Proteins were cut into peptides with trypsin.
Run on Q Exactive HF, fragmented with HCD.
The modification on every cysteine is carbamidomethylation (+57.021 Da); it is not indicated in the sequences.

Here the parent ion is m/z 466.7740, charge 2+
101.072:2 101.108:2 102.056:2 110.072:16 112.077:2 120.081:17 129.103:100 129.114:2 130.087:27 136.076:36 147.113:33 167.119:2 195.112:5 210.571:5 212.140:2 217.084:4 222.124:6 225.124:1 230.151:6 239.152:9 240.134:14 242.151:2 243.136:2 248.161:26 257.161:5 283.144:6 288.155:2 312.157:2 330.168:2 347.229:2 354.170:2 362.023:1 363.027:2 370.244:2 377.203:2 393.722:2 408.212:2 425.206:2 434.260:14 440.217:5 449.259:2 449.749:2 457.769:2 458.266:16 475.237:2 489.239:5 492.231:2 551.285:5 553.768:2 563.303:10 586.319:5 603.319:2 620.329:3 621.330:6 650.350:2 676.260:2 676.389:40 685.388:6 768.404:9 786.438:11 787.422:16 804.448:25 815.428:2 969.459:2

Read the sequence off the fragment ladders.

Taking the precursor at m/z 466.7740 with its charge of 2+, we get a neutral mass of 931.533 Da.

y series (read from the C-terminus; start 19.018, water plus a proton):
y1 147.113: +128.095 = K
y2 248.161: +101.048 = T
y3 347.229: +99.068 = V
y4 434.260: +87.031 = S
y5 563.303: +129.043 = E
y6 676.389: +113.086 = L/I
y7 804.448: +128.059 = Q
The last y ion falls 128.09 short of MH+, which corresponds to K

b series, read from the N-terminus, starting from a proton (1.007):
b2 257.161: +256.154 = a gap that fits K + Q (order open)
b3 370.244: +113.083 = L/I
b5 586.319: +216.075 = a gap that fits D + T, or E + S (order open)
b6 685.388: +99.069 = V
b7 786.438: +101.050 = T
Delta mass, final b ion to full peptide (MH+ minus water): 128.09 = K

This spectrum was matched to KQLESVTK, which has a computed mass of 931.534 Da. Telling L from I takes more than these masses.

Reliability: 99%
Explained peaks: y1 147.113, y2 248.161, y3 347.229, y4 434.260, y5 563.303, y6 676.389, y7 804.448, b2 257.161, b3 370.244, b5 586.319, b6 685.388, b7 786.438, b7(2+) 393.722, y1-H2O 129.103, y1-NH3 130.087, y2-H2O 230.151, y7-NH3 787.422, b2-H2O 239.152, b2-NH3 240.134, a1 101.108, prec-H2O(2+) 457.769, prec-NH3(2+) 458.266, internal-ES 217.084, internal-LE-H2O 225.124, internal-QL 242.151, internal-LE 243.136, internal-SVT 288.155, internal-LES-H2O 312.157, internal-LES 330.168, immonium Q 101.072, immonium E 102.056